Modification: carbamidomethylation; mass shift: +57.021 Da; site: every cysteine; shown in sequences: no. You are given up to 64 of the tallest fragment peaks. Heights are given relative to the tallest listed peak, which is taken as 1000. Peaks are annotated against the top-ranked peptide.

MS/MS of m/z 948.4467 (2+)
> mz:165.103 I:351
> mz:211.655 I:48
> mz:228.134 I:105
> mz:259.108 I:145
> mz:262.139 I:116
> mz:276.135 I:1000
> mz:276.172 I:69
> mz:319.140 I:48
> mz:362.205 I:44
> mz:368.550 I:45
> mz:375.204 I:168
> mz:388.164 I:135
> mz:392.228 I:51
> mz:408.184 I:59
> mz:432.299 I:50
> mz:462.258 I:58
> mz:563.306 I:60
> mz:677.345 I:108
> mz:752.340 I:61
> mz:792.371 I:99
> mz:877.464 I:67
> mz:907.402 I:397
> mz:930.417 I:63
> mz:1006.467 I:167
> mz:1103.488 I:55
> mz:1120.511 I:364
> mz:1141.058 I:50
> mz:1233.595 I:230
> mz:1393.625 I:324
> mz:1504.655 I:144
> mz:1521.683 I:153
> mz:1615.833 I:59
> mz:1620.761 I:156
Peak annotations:
mz,ion
228.134,int. QV
259.108,b2-NH3
262.139,y2
276.135,b2
375.204,b3
388.164,int. VQC
462.258,y4
563.306,y5
677.345,y6
752.340,y13-H2O²⁺
792.371,y7
907.402,y8
1006.467,y9
1103.488,y10-NH3
1120.511,y10
1233.595,y11
1393.625,y12
1504.655,y13-NH3
1521.683,y13
1620.761,y14
Candidates:
1) FQVQCLNVDDNTTVDK, 0.99
PTMs: only the fixed ones
Formula: C79H126N22O30S
Theoretical neutral mass: 1894.8731 Da
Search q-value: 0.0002
Residues the ladder does not order: F1-Q2, T13-V14, D15-K16

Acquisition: Experimental condition: organism: Plasmodium falciparum; strain: NF54; extract: streptavidin pull-down of biotinylated proteins; method: nanoLC-MS/MS Orbitrap Exploris 480 DDA positive mode. Cleaved with trypsin. Fragmentation | HCD.